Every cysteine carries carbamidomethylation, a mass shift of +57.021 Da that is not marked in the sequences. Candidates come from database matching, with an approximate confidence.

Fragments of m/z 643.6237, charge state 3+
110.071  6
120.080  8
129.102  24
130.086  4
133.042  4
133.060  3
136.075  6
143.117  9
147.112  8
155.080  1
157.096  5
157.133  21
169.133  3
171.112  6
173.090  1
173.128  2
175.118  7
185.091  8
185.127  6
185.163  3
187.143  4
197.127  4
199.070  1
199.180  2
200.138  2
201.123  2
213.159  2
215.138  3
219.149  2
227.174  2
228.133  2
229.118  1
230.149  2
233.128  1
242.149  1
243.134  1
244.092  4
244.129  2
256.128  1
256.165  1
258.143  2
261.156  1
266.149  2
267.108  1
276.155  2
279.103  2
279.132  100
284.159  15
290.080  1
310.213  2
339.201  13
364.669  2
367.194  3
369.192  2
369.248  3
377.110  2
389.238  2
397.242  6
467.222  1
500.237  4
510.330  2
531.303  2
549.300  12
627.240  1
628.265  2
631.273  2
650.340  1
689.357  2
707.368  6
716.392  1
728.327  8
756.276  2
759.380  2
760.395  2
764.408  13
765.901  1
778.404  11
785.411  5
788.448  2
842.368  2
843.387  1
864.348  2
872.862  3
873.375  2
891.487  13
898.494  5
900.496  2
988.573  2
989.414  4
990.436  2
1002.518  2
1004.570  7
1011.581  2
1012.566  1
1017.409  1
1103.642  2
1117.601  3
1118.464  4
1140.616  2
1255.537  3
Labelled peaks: 175.118: y1; 369.192: y3; 500.237: y4; 631.273: y5; 728.327: y6; 364.669: y6^2; 842.368: y7; 1118.464: y9; 1255.537: y10; 628.265: y10^2; 872.862: y14^2; 185.127: b2; 864.348: y14-NH3^2; 157.133: a2; 110.071: immonium H; 120.080: immonium F; 133.042: immonium C(cam)
Matches:
#1 AICESLHEFNPMMGHR [90%]
Modified residues: only the fixed ones; Molecular formula: C81H125N25O24S3; Precursor mass error: +0.1 ppm; Share of listed intensity explained: 17%; Bond coverage: 9 of 15; Observed mass: 1927.849 Da; Residues the ladder does not order: A1-I2, C3-L6, E8-F9, G14-H15
Probable co-eluting peptide: SPVILAGTPGTFK [z=2] - 147.112: y1; 185.091: b2; 284.159: b3; 397.242: b4; 549.300: y5; 707.368: y7; 778.404: y8; 891.487: y9; 1004.570: y10; 1103.642: y11

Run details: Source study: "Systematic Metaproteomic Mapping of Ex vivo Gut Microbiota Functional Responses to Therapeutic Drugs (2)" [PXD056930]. Protease: trypsin. Instrument and fragmentation method: Orbitrap Exploris 480, HCD.